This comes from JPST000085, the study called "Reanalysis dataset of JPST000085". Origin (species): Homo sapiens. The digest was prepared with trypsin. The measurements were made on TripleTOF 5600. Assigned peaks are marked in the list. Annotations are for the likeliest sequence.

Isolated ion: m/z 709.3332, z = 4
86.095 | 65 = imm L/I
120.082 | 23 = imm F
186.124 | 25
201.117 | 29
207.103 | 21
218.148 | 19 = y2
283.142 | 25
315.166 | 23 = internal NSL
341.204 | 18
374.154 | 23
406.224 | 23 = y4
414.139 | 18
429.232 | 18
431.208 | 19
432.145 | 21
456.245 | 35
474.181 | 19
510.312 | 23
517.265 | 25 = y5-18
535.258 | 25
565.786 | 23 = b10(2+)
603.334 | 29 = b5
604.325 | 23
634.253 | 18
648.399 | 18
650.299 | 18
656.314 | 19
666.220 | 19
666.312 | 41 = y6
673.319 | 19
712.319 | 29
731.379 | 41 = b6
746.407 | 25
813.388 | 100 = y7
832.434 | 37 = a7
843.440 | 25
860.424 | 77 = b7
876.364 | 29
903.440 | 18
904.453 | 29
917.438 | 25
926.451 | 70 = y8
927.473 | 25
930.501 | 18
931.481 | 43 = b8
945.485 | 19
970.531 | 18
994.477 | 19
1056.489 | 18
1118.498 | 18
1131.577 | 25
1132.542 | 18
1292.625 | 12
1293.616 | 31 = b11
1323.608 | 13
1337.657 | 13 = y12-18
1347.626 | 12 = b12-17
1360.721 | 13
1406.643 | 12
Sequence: RAVEFQEAQAYADDNSLLFMETSAK - 0.90
Source protein: Ras-related protein Rab-5C (RAB5C, P51148)
Protein positions: 142-166